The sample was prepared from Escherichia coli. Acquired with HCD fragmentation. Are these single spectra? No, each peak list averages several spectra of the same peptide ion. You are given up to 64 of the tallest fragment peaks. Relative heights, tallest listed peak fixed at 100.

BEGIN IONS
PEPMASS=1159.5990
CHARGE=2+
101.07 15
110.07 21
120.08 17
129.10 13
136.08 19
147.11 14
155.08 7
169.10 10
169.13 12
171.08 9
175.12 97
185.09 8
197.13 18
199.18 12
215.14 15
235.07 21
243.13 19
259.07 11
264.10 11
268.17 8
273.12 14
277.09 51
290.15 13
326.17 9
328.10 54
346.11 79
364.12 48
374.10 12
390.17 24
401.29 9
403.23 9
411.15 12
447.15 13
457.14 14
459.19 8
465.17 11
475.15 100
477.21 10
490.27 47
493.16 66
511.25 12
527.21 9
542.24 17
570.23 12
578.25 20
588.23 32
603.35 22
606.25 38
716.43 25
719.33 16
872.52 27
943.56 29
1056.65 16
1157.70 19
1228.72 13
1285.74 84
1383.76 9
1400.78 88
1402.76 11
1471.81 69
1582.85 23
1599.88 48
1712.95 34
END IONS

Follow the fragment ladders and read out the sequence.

The precursor is at m/z 1159.5990, its charge is 2+, and its neutral mass is 2317.183 Da.

With water plus a proton (19.018) as the starting point, the y ladder from the C-terminus reads:
y1 175.12: +156.10 = R
y2 290.15: +115.03 = D
y3 403.23: +113.08 = L/I
y4 490.27: +87.04 = S
y5 603.35: +113.08 = L/I
y6 716.43: +113.08 = L/I
y ion 872.52: +156.09 = a gap (could be R, or G + V, in either order)
y ion 943.56: +71.04 = A
y ion 1056.65: +113.09 = L/I
y ion 1157.70: +101.05 = T
y ion 1228.72: +71.02 = A
y ion 1285.74: +57.02 = G
y ion 1400.78: +115.04 = a mass that would fit D
y ion 1471.81: +71.03 = A
y ion 1599.88: +128.07 = Q
y ion 1712.95: +113.07 = L/I
Beyond the last y ion, up to the whole peptide (MH+): 605.24 = unidentified residues

b fragments, read from the N-terminus, starting with one proton (1.007):
b ion 364.12: +363.11 = unidentified residues
b ion 493.16: +129.04 = E
b ion 606.25: +113.09 = L/I
b ion 719.33: +113.08 = L/I

Reading, N- to C-terminus: [363.11 Da]ELLQA[115.04 Da]GATLA[156.09 Da]LLSLDR (unresolved stretches are given as masses). Leu and Ile weigh the same, so both are written L.

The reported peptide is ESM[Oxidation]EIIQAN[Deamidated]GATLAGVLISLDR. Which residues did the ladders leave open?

363.11 = ESM[Oxidation] (calculated 363.110)
115.04 = N[Deamidated] (calculated 115.027)
156.09 = GV (calculated 156.090)
Total: 2317.184 Da calculated, 2317.183 Da from the precursor.

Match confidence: 0.99
Interpreted peaks: 101.07 immonium Q, 175.12 y1, 197.13 int. TL-H2O, 215.14 int. TL, 235.07 int. SM[Oxidation], 243.13 int. EI, 259.07 int. M[Oxidation]E-H2O, 273.12 y2-NH3, 277.09 int. M[Oxidation]E, 290.15 y2, 346.11 b3-H2O, 364.12 b3, 390.17 int. M[Oxidation]EI, 403.23 y3, 465.17 a4, 475.15 b4-H2O, 477.21 int. SM[Oxidation]EI, 490.27 y4, 493.16 b4, 578.25 a5, 588.23 b5-H2O, 603.35 y5, 606.25 b5, 716.43 y6, 719.33 b6, 872.52 y8, 943.56 y9, 1056.65 y10, 1157.70 y11, 1228.72 y12, 1285.74 y13, 1383.76 y14-NH3, 1400.78 y14, 1471.81 y15, 1582.85 y16-NH3, 1599.88 y16, 1712.95 y17